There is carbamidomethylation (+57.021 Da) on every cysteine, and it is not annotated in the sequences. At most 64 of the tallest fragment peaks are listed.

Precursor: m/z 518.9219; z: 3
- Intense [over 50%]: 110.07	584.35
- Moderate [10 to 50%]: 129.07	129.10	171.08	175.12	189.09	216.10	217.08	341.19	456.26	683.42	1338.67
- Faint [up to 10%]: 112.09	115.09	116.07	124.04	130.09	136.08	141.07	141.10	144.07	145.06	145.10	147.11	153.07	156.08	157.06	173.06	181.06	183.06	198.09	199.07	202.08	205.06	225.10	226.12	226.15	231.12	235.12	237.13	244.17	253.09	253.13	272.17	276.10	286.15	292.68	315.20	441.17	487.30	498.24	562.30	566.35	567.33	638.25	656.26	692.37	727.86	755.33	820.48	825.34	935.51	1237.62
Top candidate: TDTNSTDHVPSRPK 0.99
Modifications: none
Elemental formula: C63H103N21O25
Calculated mass: 1553.7434 Da
Precursor error: +0.3 ppm
Measured neutral mass: 1553.744 Da
Order taken from the database: T1-D2, S5-T6, S11-R12
Fragment annotation: imm(H) 110.07, imm(R-NH3) 112.09, y1-H2O 129.10, y1-NH3 130.09, y1 147.11, a2 189.09, int(TN-H2O) 198.09, b2-H2O 199.07, int(NS) 202.08, int(TN) 216.10, b2 217.08, int(DH-CO) 225.10, y2-H2O 226.15, int(HV) 237.13, y2 244.17, int(DH) 253.09, y5++ 292.68, int(PSR) 341.19, int(STDH) 441.17, y4 487.30, y10++ 562.30, y5-H2O 566.35, y5-NH3 567.33, y5 584.35, y6 683.42, y7 820.48, y8 935.51, y11 1237.62, y12 1338.67

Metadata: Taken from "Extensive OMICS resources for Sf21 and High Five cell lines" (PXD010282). Species listed for the study: Spodoptera frugiperda and Trichoplusia ni. Recorded for this sample: strain: Sf21; material: cells; extract: tryptic peptides, high pH reversed-phase prefractionated; method: MaxQuant Andromeda peak list, HCD FTMS. Proteolysis was carried out with trypsin. The software merged each recognised isotope cluster into one peak at charge 1.